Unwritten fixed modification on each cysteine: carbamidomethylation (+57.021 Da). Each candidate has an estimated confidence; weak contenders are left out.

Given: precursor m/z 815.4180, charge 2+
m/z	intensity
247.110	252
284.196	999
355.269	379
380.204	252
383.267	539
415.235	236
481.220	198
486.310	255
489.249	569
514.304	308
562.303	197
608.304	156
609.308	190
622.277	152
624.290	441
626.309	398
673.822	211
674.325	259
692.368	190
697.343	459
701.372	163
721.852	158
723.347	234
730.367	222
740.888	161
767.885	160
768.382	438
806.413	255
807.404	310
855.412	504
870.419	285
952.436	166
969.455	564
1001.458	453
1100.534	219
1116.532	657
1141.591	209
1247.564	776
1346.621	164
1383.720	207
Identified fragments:
y(2) +PM	247.110
y(4) +NK	489.249
y(5) +H	626.309
y(6) +A	697.343
y(7) +A	768.382
y(8) +S	855.412
y(9) +N	969.455
y(10) +F	1116.532
y(11) +M	1247.564
y(11)++	624.290
y(12) +V	1346.621
y(12)++	673.822
y(13)++ +L	730.367
b(3) +VAL	284.196
b(4) +V	383.267
b(5) +M	514.304
b(11)	1141.591
b(13) +NK	1383.720
b(13)++	692.368
b(14)++ +P	740.888
y(9)-NH3	952.436
y(13)-NH3++	721.852
a(4)	355.269
a(5)	486.310
precursor-H2O++	806.413
HNK internal	380.204
ALVM internal	415.235
y(12)++ isotope	674.325
Top candidate: VALVMFNSAAHNKPM
How sure: very high
Precursor error: +2.9 ppm | Intensity explained: 79% | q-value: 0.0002 | Observed mass: 1628.821 Da | Residues the ladder does not order: V1-A2, N12-K13

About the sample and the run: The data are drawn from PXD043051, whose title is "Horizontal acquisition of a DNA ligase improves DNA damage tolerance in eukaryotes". Species of origin: Adineta vaga. Sample conditions: material: whole animal soluble protein extract. Proteins were digested with trypsin. Mass spectrometer used: timsTOF Pro.